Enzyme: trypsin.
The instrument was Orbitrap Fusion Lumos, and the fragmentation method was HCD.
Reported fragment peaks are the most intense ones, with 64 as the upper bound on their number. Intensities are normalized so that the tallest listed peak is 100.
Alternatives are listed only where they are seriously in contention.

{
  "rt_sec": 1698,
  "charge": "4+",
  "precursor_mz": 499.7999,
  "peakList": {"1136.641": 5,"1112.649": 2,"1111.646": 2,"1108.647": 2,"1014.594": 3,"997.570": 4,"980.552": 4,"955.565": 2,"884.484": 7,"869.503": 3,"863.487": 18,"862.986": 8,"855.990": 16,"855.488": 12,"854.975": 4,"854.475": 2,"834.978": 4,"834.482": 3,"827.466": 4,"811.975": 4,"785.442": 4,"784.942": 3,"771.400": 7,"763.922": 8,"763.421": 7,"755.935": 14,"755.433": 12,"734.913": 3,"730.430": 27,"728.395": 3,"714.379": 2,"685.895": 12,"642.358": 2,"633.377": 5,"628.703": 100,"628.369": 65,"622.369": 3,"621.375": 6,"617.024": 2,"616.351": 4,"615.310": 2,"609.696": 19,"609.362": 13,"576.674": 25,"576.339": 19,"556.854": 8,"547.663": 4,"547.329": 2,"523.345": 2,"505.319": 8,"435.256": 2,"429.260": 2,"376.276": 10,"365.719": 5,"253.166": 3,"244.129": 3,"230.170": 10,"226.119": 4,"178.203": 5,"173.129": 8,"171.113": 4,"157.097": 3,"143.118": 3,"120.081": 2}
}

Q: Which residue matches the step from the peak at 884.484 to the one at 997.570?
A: Observed 113.086, residue mass 113.084, matched to leucine or isoleucine (L/I).

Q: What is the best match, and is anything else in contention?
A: LGVSIREELLRPQEK[+229.1629]
Confidence: 99%

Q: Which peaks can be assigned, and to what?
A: y1 376.28, y2 505.32, y2²⁺ 253.17, y3 633.38, y4 730.43, y4²⁺ 365.72, y7²⁺ 556.85, y8²⁺ 621.38, y9²⁺ 685.90, y11³⁺ 547.33, y12³⁺ 576.34, y13³⁺ 609.36, y14³⁺ 628.37, b2 171.11, b8 884.48, b9 997.57, y3-NH3 616.35, y5-NH3 869.50, y5-NH3²⁺ 435.26, y11-NH3²⁺ 811.98, y12-NH3²⁺ 855.49, a2 143.12, internal GV 157.10, internal PQ 226.12, internal GVS 244.13, tag ion 230.17, y11³⁺ M+1 547.66, y12³⁺ M+1 576.67, y13³⁺ M+1 609.70, y14³⁺ M+1 628.70, y12-NH3²⁺ M+1 855.99

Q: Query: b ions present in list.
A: b2, b8 and b9.

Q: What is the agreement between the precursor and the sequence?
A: We calculate m/z 499.7993, so the error is +1.3 ppm.

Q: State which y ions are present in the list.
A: y1, y2, y3, y4, y7, y8, y9, y11, y12, y13 and y14.